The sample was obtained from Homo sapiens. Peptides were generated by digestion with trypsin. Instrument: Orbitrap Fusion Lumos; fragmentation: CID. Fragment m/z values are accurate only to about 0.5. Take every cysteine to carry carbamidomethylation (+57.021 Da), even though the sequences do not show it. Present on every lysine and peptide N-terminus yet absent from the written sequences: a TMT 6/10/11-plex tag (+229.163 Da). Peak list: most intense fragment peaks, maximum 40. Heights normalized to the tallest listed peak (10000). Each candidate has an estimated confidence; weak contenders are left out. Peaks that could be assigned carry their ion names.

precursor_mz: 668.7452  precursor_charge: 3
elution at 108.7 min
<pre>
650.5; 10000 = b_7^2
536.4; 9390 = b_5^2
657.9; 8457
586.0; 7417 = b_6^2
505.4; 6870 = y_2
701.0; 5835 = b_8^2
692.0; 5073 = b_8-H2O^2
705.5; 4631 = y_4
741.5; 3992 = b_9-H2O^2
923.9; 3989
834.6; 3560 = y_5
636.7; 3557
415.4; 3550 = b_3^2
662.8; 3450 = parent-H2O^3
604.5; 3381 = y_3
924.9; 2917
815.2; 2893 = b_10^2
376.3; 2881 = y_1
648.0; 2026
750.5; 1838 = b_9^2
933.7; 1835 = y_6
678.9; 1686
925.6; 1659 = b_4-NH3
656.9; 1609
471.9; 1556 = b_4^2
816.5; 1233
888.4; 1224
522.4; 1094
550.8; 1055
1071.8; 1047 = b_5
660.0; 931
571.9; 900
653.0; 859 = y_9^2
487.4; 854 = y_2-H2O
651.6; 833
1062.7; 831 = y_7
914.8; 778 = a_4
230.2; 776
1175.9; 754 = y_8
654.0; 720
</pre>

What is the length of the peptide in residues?
11 residues.

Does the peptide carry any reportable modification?
None to report.

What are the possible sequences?
KLELEVETVEK
ID confidence: 99%
Other candidates: n/a

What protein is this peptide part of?
Protein HIRA (HIRA, P54198), residues 630 to 640.

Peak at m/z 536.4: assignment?
m/z 536.4 is assigned as b_5^2, that is, the first 5 residues (KLELE), charge 2+.

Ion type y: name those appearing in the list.
y1, y2, y3, y4, y5, y6, y7, y8 and y9.

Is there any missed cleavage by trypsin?
The number of missed sites is 1: after K1.